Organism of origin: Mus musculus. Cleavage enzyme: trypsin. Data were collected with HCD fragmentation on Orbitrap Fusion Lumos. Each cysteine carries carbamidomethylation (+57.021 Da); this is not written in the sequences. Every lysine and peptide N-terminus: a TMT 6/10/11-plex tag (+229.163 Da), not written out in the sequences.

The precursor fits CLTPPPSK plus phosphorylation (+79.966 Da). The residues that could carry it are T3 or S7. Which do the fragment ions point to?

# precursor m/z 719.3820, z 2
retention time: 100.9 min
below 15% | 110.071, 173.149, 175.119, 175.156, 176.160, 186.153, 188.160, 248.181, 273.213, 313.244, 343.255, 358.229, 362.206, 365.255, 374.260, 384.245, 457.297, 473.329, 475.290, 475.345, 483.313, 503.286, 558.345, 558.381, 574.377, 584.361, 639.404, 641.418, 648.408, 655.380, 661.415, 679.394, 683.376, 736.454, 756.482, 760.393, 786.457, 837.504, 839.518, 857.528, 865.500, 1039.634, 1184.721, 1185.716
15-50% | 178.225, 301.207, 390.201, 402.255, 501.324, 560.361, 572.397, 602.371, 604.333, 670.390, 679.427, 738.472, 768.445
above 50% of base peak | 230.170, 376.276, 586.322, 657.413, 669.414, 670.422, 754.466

The modification is located at T3, i.e. CLT(ph)PPPSK. T3 accounts for y3 at 560.361, y4 at 657.413 and y5 at 754.466, which S7 cannot do.

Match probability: 99%
Assignments: cleaved tag 230.170; a1 362.206; y1 376.276; b1 390.201; a2 475.290; b2 503.286; y3 560.361; b3-H3PO4 586.322; y4-H2O 639.404; y4 657.413; parent-H3PO4²⁺ 670.390; b4-H3PO4 683.376; y5-H2O 736.454; y5 754.466; y6-H3PO4 837.504